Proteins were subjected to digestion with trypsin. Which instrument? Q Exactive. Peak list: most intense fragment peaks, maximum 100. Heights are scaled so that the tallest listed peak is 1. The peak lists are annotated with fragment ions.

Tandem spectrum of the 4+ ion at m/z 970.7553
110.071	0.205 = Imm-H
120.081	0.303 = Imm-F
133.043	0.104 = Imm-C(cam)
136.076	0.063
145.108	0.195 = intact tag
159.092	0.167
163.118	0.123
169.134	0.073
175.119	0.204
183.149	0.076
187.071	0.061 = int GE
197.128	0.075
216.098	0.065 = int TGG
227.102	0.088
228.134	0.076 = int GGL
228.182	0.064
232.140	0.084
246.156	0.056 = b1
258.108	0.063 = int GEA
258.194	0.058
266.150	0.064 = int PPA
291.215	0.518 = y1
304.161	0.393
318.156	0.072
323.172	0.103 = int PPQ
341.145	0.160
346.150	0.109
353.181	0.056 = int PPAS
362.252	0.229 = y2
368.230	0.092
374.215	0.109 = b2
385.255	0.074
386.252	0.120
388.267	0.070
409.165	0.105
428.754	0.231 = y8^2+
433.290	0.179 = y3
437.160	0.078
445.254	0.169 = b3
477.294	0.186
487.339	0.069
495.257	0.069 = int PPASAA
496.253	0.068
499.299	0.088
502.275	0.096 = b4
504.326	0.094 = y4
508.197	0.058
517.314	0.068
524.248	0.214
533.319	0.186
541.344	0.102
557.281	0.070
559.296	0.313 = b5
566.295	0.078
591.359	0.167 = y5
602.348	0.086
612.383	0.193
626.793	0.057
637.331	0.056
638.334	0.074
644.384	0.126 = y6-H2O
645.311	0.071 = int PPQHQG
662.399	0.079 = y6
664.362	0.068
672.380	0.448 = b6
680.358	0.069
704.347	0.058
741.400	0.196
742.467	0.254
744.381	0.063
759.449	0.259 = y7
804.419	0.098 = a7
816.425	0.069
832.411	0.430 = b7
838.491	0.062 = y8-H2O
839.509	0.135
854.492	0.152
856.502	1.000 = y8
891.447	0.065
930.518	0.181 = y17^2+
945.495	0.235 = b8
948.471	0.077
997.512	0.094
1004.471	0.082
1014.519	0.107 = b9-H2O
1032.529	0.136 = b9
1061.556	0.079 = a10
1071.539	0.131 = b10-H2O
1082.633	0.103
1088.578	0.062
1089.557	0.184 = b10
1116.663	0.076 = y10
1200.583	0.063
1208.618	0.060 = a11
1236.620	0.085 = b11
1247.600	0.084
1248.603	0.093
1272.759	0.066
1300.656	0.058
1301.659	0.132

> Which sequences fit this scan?
* [iTRAQ4plex]-TQAGGLC[Carbamidomethyl]ISGFTGGLGEAAAGPPQHQGVFLPPASAAAK[iTRAQ4plex] (99%)

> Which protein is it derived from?
Speriolin (Spatc1, Q148B6), residues 43 to 80.